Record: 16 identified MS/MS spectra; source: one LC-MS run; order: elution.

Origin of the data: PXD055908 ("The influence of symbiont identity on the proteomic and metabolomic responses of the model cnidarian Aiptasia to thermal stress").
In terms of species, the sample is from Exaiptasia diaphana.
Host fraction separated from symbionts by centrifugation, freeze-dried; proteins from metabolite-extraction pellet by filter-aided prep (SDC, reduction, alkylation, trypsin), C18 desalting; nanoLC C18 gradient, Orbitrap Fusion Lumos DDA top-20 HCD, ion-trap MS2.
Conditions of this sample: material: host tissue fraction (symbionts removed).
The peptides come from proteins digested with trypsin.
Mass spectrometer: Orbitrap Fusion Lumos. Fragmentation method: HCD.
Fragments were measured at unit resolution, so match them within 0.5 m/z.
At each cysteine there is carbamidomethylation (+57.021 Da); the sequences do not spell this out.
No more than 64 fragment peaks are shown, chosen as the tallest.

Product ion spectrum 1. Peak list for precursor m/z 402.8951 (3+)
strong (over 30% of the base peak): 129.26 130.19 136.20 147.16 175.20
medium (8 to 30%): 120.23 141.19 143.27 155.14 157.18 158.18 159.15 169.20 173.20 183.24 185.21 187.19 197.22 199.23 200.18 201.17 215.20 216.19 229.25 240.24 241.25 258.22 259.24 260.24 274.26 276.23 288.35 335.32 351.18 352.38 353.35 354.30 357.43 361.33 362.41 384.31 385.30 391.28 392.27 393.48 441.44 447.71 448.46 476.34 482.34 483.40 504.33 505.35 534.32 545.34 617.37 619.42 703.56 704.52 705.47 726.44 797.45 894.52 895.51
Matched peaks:
- y1, 147.16
- y2, 260.24
- y3, 361.33
- y4, 476.34
- y6, 726.44
- y7, 797.45
- y8, 894.52
- y8^2+, 447.71
- b2, 185.21
- y1-18, 129.26
- a2 or b3^2+, 157.18
- immonium Y, 136.20
- y8 M+1, 895.51
Assignment: LAKPASYDTIK - secure, 99%
Elemental formula: C55H91N13O17 | Bonds covered: 8 of 10 | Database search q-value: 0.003

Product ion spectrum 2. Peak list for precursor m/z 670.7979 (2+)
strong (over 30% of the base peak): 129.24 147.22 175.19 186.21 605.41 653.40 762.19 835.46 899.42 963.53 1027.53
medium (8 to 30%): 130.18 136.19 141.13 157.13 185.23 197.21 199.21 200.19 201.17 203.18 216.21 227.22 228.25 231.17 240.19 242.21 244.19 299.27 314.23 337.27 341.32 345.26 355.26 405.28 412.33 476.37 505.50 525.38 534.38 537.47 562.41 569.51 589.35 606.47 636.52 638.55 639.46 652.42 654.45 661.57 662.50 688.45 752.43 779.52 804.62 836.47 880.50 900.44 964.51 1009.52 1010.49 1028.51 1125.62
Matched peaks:
- y1, 175.19
- y3, 405.28
- y4, 534.38
- y5, 605.41
- y6, 752.43
- y7, 899.42
- y8, 1027.53
- b3, 186.21
- b4, 314.23
- b6, 589.35
- y1-18, 157.13
- y8-18 or a10, 1009.52
- y5 M+1, 606.47
- y7 M+1, 900.44
- y8 M+1, 1028.51
Assignment: GGAQQFM(ox)AETER - secure, 99%
Elemental formula: C54H85N17O21S | Bonds covered: 8 of 11 | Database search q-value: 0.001

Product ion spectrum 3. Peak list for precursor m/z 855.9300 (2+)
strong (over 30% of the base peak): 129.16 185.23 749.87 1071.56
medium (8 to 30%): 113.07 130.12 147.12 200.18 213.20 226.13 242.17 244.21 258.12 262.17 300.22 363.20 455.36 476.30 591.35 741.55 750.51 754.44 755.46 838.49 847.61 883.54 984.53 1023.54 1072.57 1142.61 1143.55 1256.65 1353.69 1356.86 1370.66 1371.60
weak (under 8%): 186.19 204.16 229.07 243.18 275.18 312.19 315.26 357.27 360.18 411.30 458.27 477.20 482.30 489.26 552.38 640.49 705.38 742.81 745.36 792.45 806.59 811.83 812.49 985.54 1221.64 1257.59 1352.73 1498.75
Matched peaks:
- y1, 147.12
- y2, 262.17
- y3, 363.20
- y4, 476.30
- y5, 591.35
- y6, 754.44
- y7, 883.54
- y8, 984.53
- y9, 1071.56
- y10, 1142.61
- y11, 1256.65
- y12, 1370.66
- y13, 1498.75
- y13^2+, 749.87
- y14^2+, 806.59
- b2, 213.20
- b4, 455.36
- b6, 640.49
- y1-18, 129.16
- y2-18, 244.21
- y4-18, 458.27
- y12-18, 1352.73
- y12-17, 1353.69
- b5-17, 552.38
- a2, 185.23
- y4 M+1, 477.20
- y8 M+1, 985.54
- y9 M+1, 1072.57
- y10 M+1, 1143.55
- y11 M+1, 1257.59
- y12 M+1, 1371.60
Assignment: VIKNNASTEYDLTDK - secure, 99%
Elemental formula: C73H119N19O28 | Bonds covered: 14 of 14 | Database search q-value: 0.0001

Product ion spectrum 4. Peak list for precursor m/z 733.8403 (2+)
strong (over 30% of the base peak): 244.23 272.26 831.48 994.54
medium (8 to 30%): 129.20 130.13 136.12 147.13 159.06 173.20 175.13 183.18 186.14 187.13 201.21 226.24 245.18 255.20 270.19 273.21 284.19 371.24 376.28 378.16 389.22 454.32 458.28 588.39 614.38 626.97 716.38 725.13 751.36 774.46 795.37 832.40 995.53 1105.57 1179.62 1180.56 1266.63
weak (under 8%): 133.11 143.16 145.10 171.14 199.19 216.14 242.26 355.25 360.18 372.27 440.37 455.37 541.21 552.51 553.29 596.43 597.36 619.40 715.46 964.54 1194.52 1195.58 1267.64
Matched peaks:
- y1, 147.13
- y2, 244.23
- y4, 454.32
- y5, 614.38
- y6, 774.46
- y7, 831.48
- y8, 994.54
- y10, 1179.62
- y11, 1266.63
- b2, 201.21
- y1-18, 129.20
- y2-18, 226.24
- y5-18, 596.43
- y5-17, 597.36
- y9-17, 1105.57
- b2-18, 183.18
- b3-18, 270.19
- b6-17, 619.40
- a2, 173.20
- precursor-18^2+, 725.13
- immonium Y, 136.12
- y7 M+1, 832.40
- y8 M+1, 995.53
- y10 M+1, 1180.56
- y11 M+1, 1267.64
Assignment: LSSGQYGCCPLPK - secure, 99%
Elemental formula: C62H99N17O20S2 | Bonds covered: 9 of 12 | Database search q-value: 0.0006

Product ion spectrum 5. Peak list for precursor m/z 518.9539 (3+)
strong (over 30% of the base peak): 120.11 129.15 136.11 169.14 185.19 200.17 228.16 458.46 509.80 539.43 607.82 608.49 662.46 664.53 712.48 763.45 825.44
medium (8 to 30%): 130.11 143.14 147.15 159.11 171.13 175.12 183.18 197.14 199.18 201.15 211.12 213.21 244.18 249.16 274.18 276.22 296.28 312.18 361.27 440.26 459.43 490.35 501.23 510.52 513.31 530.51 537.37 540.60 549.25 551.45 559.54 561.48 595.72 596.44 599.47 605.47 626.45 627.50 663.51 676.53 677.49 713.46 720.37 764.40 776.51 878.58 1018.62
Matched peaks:
- y1, 147.15
- y5, 561.48
- y6, 676.53
- y9, 1018.62
- y9^2+, 509.80
- y10^2+, 559.54
- y11^2+, 607.82
- y12^2+, 664.53
- b2, 228.16
- b5, 537.37
- b8^2+, 440.26
- b11^2+, 605.47
- y1-18, 129.15
- b2-17, 211.12
- b11-18^2+, 596.44
- a2 or y2-18, 200.17
- precursor-18^3+, 513.31
Assignment: LNIPVDQVDKSQAK - secure, 99%
Elemental formula: C67H115N19O23 | Bonds covered: 8 of 13 | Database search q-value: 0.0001

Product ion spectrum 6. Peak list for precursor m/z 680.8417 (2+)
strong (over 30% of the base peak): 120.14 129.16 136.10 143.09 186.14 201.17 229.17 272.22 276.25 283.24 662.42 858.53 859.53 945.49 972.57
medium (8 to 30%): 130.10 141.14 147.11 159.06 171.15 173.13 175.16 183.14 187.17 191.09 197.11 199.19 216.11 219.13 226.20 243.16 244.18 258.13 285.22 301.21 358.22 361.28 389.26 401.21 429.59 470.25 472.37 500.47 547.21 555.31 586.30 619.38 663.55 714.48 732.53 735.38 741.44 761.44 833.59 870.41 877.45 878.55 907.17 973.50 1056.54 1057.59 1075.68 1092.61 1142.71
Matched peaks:
- y1, 147.11
- y2, 276.25
- y6, 662.42
- y7, 761.44
- y8, 858.53
- y9, 972.57
- y11, 1142.71
- b2, 219.13
- y1-18, 129.16
- b2-18, 201.17
- b3-18, 258.13
- a2, 191.09
- a4, 361.28
- b4 or y3, 389.26
- y6 M+1, 663.55
- y8 M+1, 859.53
- y9 M+1, 973.50
Assignment: SMGLNPVGTDIEK - secure, 99%
Elemental formula: C57H97N15O21S | Bonds covered: 7 of 12 | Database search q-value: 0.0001

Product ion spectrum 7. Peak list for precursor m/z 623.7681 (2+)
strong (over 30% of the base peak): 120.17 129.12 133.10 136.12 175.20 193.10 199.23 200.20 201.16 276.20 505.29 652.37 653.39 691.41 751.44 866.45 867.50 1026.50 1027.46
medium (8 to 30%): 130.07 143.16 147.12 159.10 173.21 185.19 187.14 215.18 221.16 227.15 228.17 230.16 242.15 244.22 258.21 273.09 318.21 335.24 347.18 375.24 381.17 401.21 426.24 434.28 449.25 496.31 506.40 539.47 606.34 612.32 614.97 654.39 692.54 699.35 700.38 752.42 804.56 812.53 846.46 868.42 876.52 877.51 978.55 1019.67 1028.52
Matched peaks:
- y1, 175.20
- y2, 335.24
- y3, 434.28
- y4, 505.29
- y5, 652.37
- y6, 751.44
- y7, 866.45
- y8, 1026.50
- b2, 221.16
- b3, 381.17
- b4, 496.31
- a2, 193.10
- precursor-18^2+, 614.97
- immonium F, 120.17
- immonium Y, 136.12
- y4 M+1, 506.40
- y5 M+1, 653.39
- y6 M+1, 752.42
- y7 M+1, 867.50
Assignment: GYCDVFAVCR - secure, 99%
Elemental formula: C53H79N15O16S2 | Bonds covered: 8 of 9 | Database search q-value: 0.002

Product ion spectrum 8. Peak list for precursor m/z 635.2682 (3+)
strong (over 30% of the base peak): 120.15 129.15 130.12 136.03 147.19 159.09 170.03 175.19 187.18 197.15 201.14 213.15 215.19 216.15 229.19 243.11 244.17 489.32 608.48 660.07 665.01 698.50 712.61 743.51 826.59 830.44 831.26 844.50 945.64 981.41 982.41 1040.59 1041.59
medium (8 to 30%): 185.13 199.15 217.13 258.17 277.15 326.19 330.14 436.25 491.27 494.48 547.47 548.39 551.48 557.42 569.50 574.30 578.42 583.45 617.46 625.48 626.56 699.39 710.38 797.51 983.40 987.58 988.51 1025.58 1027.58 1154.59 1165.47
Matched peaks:
- y7, 981.41
- y9, 1165.47
- y9^2+, 583.45
- y10^2+, 665.01
- y9-18^2+, 574.30
- immonium Y, 136.03
- immonium W, 159.09
- y7 M+1, 982.41
Assignment: WEM(ox)LYAIGCCYHRE - probable, 90%
Elemental formula: C83H118N22O24S3 | Bonds covered: 3 of 13 | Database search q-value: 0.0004

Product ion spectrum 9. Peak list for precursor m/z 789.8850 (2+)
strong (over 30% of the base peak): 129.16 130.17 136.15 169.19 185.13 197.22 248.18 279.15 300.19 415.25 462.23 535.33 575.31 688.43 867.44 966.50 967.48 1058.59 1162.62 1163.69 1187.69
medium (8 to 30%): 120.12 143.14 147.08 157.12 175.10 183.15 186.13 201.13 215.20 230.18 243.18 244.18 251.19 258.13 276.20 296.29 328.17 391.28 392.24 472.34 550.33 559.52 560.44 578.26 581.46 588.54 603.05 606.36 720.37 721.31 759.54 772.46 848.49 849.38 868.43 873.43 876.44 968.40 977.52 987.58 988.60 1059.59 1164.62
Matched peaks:
- y1, 147.08
- y2, 276.20
- y3, 391.28
- y4, 462.23
- y5, 575.31
- y6, 688.43
- y7, 759.54
- y9, 987.58
- y10, 1058.59
- y11, 1187.69
- b2, 279.15
- b3, 392.24
- y1-18, 129.16
- y2-18, 258.13
- a2, 251.19
- y8 or b8-18, 873.43
- y9 M+1, 988.60
- y10 M+1, 1059.59
Assignment: YDLEANNAILADEK - secure, 99%
Elemental formula: C68H107N17O26 | Bonds covered: 11 of 13 | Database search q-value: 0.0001

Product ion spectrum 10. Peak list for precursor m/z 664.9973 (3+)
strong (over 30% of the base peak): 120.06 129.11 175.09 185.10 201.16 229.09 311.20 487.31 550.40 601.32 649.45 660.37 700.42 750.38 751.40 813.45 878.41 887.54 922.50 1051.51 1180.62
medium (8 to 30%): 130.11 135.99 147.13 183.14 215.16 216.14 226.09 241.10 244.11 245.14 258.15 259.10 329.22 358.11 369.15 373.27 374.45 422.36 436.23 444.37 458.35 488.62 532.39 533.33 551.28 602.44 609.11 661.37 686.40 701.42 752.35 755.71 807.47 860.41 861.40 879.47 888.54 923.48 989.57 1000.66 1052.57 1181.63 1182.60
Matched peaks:
- y1, 175.09
- y3, 373.27
- y4, 487.31
- y5, 601.32
- y6, 700.42
- y7, 813.45
- b4, 532.39
- b5, 660.37
- b6, 807.47
- b7, 922.50
- b8, 1051.51
- b9, 1180.62
- y2-18, 258.15
- y14-18^2+, 860.41
- a1, 129.11
- immonium F, 120.06
- y5 M+1, 602.44
- b5 M+1, 661.37
- y6 M+1, 701.42
- b7 M+1, 923.48
- b8 M+1, 1052.57
- b9 M+1, 1181.63
Assignment: RVFEQFDEELVNNPTR - secure, 99%
Elemental formula: C87H133N25O29 | Bonds covered: 11 of 15 | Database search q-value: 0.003

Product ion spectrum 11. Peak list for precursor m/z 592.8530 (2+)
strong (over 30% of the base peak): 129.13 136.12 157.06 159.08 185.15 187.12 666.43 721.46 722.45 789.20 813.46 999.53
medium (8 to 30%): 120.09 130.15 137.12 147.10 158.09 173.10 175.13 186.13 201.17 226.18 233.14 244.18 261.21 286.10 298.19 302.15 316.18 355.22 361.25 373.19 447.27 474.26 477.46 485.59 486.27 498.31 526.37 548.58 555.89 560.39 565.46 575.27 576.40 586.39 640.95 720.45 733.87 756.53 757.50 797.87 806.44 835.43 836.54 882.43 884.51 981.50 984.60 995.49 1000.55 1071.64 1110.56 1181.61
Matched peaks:
- y1, 175.13
- y5, 586.39
- y7, 756.53
- y9, 984.60
- y10, 1071.64
- b2, 201.17
- b3, 316.18
- b5, 486.27
- y1-18, 157.06
- y4-17, 498.31
- b3-18, 298.19
- a2, 173.10
- y7 M+1, 757.50
Assignment: ISDLGLAVQIR - probable, 90%
Elemental formula: C52H93N15O16 | Bonds covered: 7 of 10 | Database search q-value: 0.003

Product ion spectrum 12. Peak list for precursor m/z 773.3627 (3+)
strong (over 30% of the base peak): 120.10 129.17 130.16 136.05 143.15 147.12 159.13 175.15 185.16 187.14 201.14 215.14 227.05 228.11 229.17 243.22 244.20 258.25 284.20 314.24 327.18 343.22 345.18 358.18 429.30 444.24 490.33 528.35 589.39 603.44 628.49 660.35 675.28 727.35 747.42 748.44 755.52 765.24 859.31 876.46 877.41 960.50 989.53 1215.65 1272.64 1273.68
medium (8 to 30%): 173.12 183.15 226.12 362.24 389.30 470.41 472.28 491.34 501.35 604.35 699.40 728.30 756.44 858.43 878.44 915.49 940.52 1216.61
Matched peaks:
- y1, 147.12
- y2, 244.20
- y3, 358.18
- y4, 429.30
- y5, 589.39
- y6, 660.35
- y7, 747.42
- y8, 876.46
- y9, 989.53
- y11, 1215.65
- y12, 1272.64
- b2, 215.14
- b3, 343.22
- b4, 490.33
- b5, 603.44
- y1-18, 129.17
- y2-18, 226.12
- b4-18, 472.28
- a2, 187.14
- y16^2+ or y8-18, 858.43
- immonium F, 120.10
- b4 M+1, 491.34
- y7 M+1, 748.44
- y8 M+1, 877.41
- y11 M+1, 1216.61
- y12 M+1, 1273.68
Assignment: DVQFLPSCVGPEIESACANPK - secure, 99%
Elemental formula: C99H156N26O34S2 | Bonds covered: 15 of 20 | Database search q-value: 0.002

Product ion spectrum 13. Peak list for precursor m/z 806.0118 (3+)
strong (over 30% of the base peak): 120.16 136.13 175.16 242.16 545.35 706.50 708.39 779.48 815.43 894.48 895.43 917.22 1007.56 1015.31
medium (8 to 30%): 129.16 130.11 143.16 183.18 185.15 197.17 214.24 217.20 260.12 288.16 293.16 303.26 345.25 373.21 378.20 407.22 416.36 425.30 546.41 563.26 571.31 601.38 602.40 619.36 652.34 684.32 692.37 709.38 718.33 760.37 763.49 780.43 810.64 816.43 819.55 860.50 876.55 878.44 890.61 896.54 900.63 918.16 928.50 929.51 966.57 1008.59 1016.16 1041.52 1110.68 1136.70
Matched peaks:
- y1, 175.16
- y2, 303.26
- y3, 416.36
- y4, 545.35
- y5, 708.39
- y6, 779.48
- y7, 894.48
- y8, 1007.56
- y9, 1136.70
- b2, 242.16
- b5, 619.36
- b6, 718.33
- b7, 878.44
- b14^2+, 819.55
- y15-18^2+, 890.61
- b5-18, 601.38
- b7-18, 860.50
- a2, 214.24
- immonium F, 120.16
- immonium Y, 136.13
- y4 M+1, 546.41
- y5 M+1, 709.38
- y6 M+1, 780.43
- y7 M+1, 895.43
- y8 M+1, 1008.59
Assignment: QIFDDVCGDDDEIDAYELQR - secure, 99%
Elemental formula: C101H150N26O41S | Bonds covered: 13 of 19 | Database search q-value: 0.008

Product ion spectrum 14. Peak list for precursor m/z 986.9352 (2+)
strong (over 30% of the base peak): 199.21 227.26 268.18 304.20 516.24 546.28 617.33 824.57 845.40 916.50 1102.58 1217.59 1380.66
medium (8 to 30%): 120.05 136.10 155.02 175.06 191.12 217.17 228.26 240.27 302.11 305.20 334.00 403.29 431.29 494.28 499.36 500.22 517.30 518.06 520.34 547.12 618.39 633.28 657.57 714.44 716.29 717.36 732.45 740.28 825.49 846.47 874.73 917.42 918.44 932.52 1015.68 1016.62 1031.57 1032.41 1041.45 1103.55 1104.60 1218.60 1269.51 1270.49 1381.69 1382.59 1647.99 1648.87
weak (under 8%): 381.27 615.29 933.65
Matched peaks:
- y6, 740.28
- y9, 1041.45
- y11, 1269.51
- b3, 334.00
- b5, 520.34
- b6, 633.28
- b9, 932.52
- b4-18, 431.29
- b6-18, 615.29
- a2, 191.12
- immonium F, 120.05
- immonium Y, 136.10
- b9 M+1, 933.65
- y11 M+1, 1270.49
Assignment: AFDDAIADLDSVDEEGYK - probable, 90%
Elemental formula: C85H125N19O35 | Bonds covered: 6 of 17 | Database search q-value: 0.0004

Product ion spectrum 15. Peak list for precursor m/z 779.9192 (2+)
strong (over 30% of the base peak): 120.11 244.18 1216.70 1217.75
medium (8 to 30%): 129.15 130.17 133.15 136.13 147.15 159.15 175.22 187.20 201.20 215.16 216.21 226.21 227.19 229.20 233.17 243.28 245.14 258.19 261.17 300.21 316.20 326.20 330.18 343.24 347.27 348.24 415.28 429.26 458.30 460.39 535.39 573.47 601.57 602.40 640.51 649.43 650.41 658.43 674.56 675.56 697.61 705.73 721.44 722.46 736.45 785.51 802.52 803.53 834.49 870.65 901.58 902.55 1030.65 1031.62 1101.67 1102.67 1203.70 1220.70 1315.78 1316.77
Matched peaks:
- y1, 147.15
- y3, 347.27
- y4, 460.39
- y5, 573.47
- y6, 674.56
- y7, 802.52
- y8, 901.58
- y9, 1030.65
- y10, 1101.67
- y11, 1216.70
- y12, 1315.78
- b2, 244.18
- b3, 343.24
- b4, 458.30
- y1-18, 129.15
- y7-17, 785.51
- b2-18, 226.21
- b2-17, 227.19
- b3-17, 326.20
- b6 or y12^2+, 658.43
- y7 M+1, 803.53
- y8 M+1, 902.55
- y9 M+1, 1031.62
- y10 M+1, 1102.67
- y11 M+1, 1217.75
- y12 M+1, 1316.77
Assignment: DQVDAEVQTLLSLK - secure, 99%
Elemental formula: C67H115N17O25 | Bonds covered: 11 of 13 | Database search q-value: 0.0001

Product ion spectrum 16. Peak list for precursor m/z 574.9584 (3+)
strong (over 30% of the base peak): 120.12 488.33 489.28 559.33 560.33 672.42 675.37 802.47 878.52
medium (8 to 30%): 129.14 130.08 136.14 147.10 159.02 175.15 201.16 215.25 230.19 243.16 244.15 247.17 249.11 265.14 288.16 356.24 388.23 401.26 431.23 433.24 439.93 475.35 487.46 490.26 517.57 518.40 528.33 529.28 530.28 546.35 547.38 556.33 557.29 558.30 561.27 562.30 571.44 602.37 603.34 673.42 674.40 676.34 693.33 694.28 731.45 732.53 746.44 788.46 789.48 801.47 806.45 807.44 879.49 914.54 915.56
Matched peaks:
- y1, 147.10
- y4, 487.46
- y5, 602.37
- y6, 731.45
- y7, 878.52
- y7^2+, 439.93
- b4, 433.24
- b5, 546.35
- b7, 746.44
- y1-18, 129.14
- y3-18, 356.24
- b5-18, 528.33
- b6 or b12^2+, 675.37
- immonium F, 120.12
- y5 M+1, 603.34
- y7 M+1, 879.49
Assignment: ADM(ox)VIEAVFEDINIK - secure, 99%
Elemental formula: C76H123N17O26S | Bonds covered: 8 of 14 | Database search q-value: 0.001